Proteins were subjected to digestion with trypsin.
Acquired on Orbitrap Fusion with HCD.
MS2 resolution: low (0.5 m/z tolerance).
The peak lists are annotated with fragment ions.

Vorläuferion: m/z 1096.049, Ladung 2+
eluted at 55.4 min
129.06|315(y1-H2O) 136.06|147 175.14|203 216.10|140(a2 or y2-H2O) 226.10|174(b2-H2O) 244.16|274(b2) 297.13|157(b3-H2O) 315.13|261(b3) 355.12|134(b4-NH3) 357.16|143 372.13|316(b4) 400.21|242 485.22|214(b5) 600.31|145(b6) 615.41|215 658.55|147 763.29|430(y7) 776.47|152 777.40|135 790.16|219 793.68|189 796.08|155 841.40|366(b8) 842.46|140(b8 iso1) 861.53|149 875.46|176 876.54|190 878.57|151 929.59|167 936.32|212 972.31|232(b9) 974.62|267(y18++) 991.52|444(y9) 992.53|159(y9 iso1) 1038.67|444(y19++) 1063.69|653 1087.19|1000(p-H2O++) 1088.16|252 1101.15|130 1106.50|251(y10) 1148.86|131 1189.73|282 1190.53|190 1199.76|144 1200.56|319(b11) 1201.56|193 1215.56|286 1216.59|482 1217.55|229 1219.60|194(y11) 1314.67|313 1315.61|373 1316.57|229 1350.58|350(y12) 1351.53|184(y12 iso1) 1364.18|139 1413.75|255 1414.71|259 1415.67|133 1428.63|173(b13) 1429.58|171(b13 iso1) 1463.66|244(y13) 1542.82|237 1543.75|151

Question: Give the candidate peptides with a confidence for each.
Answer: DQAGIDKIMIDLDGTENKSK
Match probability: 99%
Alternative assignments: n/a

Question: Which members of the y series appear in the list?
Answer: y7, y9, y10, y11, y12, y13, y18 and y19.

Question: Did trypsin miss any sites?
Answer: Yes, 2: after K7 and K18.